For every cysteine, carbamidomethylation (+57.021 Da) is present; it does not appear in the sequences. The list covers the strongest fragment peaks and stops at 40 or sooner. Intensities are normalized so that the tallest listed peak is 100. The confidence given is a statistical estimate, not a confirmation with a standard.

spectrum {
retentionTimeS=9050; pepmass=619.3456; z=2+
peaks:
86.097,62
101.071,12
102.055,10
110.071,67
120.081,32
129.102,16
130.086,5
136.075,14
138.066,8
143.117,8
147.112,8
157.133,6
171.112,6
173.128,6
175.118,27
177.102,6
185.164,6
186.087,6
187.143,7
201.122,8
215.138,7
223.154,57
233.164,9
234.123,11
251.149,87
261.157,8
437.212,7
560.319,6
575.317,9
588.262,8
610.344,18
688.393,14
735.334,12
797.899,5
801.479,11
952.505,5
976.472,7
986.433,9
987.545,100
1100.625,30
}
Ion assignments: y1 = 175.118 | y5 = 575.317 | y6 = 688.393 | y7 = 801.479 | y9 = 987.545 | y10 = 1100.625 | b2 = 251.149 | b4 = 437.212 | a2 = 223.154 | precursor-H2O^2+ = 610.344 | int(LG-CO) = 143.117 | int(LG) = 171.112 | int(LS-CO) = 173.128 | int(LS) = 201.122 | immonium L/I = 86.097 | immonium E = 102.055 | immonium H = 110.071
Candidate: HLGELLALSER
Posterior probability: 99%
Close rivals: n/a
Mods: none
Calculated monoisotopic mass: 1236.6826 Da
Matched intensity: 71%
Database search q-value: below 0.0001
Order not fixed by the main ion series: G3-E4, A7-E10

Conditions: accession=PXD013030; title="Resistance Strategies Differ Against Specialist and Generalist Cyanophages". Sample details: organism: Synechococcus; treatment: cyanophage infection. The peptides come from proteins digested with trypsin. Spectra from Q Exactive, fragmentation method HCD.